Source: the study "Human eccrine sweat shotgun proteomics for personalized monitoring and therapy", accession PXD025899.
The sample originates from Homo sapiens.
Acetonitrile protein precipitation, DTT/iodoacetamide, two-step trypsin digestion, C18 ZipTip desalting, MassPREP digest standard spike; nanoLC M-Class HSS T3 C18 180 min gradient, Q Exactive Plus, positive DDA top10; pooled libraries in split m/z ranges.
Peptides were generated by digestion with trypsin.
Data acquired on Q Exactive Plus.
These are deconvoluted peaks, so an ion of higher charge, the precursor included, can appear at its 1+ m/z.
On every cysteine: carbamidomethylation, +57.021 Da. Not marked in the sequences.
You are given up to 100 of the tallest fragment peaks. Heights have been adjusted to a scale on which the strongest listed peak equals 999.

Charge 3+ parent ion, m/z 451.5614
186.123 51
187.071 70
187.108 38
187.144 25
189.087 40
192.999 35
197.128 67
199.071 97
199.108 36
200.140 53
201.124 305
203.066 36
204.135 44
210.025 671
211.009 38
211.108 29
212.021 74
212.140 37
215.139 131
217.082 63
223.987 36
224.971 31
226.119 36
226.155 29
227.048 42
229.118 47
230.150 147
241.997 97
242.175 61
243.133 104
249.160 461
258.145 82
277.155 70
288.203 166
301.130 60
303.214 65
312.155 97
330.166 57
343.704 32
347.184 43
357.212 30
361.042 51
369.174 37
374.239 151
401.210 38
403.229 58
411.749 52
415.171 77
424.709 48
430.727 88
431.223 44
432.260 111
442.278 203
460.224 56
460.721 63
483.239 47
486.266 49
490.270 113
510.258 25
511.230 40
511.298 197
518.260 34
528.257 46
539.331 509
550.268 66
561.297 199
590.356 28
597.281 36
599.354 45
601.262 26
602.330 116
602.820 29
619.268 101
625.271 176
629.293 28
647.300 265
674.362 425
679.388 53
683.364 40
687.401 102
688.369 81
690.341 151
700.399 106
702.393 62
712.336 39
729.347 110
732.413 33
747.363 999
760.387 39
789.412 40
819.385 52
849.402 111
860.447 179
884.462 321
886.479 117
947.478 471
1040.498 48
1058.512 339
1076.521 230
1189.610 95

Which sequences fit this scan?
YLESLGEEQ(+0.98)RK - 99%

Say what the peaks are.
249.160 [a2], 258.145 [int(SLG)], 277.155 [b2], 303.214 [y2], 312.155 [int(LES-H2O)], 330.166 [int(LES)], 430.727 [y7(2+)], 432.260 [y3], 561.297 [y4], 690.341 [y5], 729.347 [y6-H2O], 747.363 [y6], 860.447 [y7], 947.478 [y8], 1058.512 [y9-H2O], 1076.521 [y9], 1189.610 [y10]

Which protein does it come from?
Nucleobindin-1 (NUCB1, Q02818), residues 190 to 200.

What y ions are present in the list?
y2, y3, y4, y5, y6, y7, y8, y9 and y10.